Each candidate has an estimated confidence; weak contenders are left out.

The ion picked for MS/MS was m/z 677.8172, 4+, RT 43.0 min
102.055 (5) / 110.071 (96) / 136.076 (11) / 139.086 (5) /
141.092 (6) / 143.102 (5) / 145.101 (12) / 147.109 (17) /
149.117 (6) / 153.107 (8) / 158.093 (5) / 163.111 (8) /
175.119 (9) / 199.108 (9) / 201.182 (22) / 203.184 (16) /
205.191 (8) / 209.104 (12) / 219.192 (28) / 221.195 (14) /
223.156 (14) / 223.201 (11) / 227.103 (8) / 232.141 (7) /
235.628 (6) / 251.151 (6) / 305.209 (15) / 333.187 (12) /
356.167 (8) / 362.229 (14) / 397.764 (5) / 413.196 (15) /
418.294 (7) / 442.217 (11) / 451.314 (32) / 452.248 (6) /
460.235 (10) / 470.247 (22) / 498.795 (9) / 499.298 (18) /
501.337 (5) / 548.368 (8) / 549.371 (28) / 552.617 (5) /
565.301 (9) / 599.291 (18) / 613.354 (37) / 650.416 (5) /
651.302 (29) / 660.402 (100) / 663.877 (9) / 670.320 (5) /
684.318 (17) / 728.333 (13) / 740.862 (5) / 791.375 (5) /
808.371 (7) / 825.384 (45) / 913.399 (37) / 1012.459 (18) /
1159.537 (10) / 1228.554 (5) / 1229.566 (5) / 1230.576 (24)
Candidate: [iTRAQ8plex]-GC[Propionamide]DFDVFAHITNSTPEEHTGR
Reliability: 0.75
Fragment matches: 102.055 is E immonium, 110.071 is H immonium, 158.093 is y1-NH3, 175.119 is y1, 199.108 is internal TP, 209.104 is internal AH, 223.156 is internal HI-CO, 227.103 is internal PE, 232.141 is y2, 235.628 is y4++, 251.151 is internal HI, 305.209 is cleaved tag, 333.187 is y3, 362.229 is b1, 413.196 is y7++, 470.247 is y4, 599.291 is y5, 651.302 is b3, 684.318 is b9++, 728.333 is y6, 740.862 is b10++, 791.375 is b11++, 808.371 is y7-NH3, 825.384 is y7, 913.399 is b5, 1012.459 is b6, 1159.537 is b7, 1228.554 is y11, 1229.566 is y11 13C, 1230.576 is b8

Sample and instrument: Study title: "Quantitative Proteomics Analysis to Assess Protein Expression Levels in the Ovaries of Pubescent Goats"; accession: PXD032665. The sample derives from Capra hircus. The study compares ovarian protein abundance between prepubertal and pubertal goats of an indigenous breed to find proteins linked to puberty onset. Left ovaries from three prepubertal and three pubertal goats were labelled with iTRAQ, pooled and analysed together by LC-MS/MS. The sample: strain: Anhui white goat; material: ovary; itraq mix: prepubertal and pubertal ovaries. Proteins were cut into peptides with trypsin. The instrument in this experiment was Q Exactive HF.